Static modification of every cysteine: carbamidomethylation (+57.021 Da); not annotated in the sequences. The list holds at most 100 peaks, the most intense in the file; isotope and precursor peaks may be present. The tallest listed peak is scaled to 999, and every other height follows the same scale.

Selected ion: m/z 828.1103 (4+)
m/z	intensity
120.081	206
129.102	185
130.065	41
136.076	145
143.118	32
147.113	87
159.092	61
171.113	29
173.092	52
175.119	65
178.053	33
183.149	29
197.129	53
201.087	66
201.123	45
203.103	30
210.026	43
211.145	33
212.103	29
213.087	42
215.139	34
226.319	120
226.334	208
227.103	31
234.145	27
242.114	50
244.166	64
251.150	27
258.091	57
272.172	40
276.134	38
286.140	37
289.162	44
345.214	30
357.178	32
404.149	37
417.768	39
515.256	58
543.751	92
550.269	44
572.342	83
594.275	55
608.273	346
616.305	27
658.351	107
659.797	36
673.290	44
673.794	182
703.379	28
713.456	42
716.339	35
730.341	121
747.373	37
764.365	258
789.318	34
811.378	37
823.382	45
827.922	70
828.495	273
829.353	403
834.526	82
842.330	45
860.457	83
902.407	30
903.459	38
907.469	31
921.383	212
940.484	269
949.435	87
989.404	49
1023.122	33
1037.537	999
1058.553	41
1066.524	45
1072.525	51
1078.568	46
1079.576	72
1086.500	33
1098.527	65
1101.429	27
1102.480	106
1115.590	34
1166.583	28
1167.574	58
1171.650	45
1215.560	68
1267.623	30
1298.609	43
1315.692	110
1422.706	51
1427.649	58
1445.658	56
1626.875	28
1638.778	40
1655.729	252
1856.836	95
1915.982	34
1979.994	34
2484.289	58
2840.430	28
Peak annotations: 147.11 -> y1; 572.34 -> y5; 703.38 -> y6; 903.46 -> y8; 1066.52 -> y9; 1167.57 -> y10; 1856.84 -> y16; 921.38 -> b8; 129.10 -> y1-H2O; 120.08 -> imm(F); 136.08 -> imm(Y); 159.09 -> imm(W)
Peptide call: GSRDFGWDPCFQPDGYEQTYAEMPKAEK
Certainty: probable, 90%
Mods: only the fixed ones
Precursor error: -1.8 ppm
Share of listed intensity explained: 15%
Species: Rattus norvegicus
Order taken from the database: G1-D8, P9-Q12, P13-Q18, A21-E22, P24-E27

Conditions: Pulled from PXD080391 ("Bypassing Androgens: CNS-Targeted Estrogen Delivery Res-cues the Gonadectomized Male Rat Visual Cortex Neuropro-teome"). organism=Rattus norvegicus. Proteolysis was carried out with trypsin. Acquired on Orbitrap Exploris 480.